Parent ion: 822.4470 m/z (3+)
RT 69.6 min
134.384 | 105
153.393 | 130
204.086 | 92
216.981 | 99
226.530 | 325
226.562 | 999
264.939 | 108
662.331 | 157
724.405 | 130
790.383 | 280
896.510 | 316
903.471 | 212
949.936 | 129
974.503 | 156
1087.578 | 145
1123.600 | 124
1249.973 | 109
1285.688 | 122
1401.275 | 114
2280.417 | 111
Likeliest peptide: IGWGKPSAVPSQVALAIQQSNASR (prob. 0.90)
Formula: C108H177N33O33; Theoretical neutral mass: 2464.3187 Da; Explained intensity: 32%; Bond coverage: 6 of 23; Residues whose order the peaks leave open: I1-V9, P10-A14, Q19-R24
Assignments:
134.384 | 105 (?)
153.393 | 130 (?)
204.086 | 92 (?)
216.981 | 99 (?)
226.530 | 325 (?)
226.562 | 999 (?)
264.939 | 108 (?)
662.331 | 157 (y_6)
724.405 | 130 (?)
790.383 | 280 (y_7)
896.510 | 316 (b_9)
903.471 | 212 (y_8)
949.936 | 129 (?)
974.503 | 156 (y_9)
1087.578 | 145 (y_10)
1123.600 | 124 (?)
1249.973 | 109 (?)
1285.688 | 122 (?)
1401.275 | 114 (?)
2280.417 | 111 (?)

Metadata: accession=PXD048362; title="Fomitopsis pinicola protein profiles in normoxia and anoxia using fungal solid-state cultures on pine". Sampled organism(s): Fomitopsis pinicola. The protease here was trypsin. MS instrument: Orbitrap Exploris 480.